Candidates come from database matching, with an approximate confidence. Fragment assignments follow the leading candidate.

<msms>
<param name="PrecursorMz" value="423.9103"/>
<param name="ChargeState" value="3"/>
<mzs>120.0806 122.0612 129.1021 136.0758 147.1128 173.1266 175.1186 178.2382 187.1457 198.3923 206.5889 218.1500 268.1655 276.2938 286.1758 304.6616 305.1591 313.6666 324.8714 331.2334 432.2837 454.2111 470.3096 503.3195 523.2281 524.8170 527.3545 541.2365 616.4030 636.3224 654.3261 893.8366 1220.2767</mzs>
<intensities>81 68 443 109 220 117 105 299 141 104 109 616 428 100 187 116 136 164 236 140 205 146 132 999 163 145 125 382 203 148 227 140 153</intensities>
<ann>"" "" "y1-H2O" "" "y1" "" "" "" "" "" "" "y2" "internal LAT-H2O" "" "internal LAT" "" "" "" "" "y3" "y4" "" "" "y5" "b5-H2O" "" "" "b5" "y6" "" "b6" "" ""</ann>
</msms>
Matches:
#1 TSHQSLLATIAK [0.99]
Modified residues: none
Molecular formula: C55H96N16O18
Theoretical neutral mass: 1268.7089 Da
Cleavages seen: 7 of 11
Protein match: ATP synthase subunit alpha (LOC113507229, A0A7E5WZM0)
Protein positions: 518-529
Neutral mass: 1268.709 Da
Residues the ladder does not order: T1-S5

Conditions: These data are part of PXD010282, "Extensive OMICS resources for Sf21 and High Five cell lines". Species in the dataset: Spodoptera frugiperda and Trichoplusia ni. The sample: strain: High Five; material: cells; extract: tryptic peptides, high pH reversed-phase prefractionated; method: MaxQuant Andromeda peak list, HCD FTMS. The protease here was trypsin. Peaks come from MaxQuant's processed lists, in which most multiply charged fragments are given as 1+.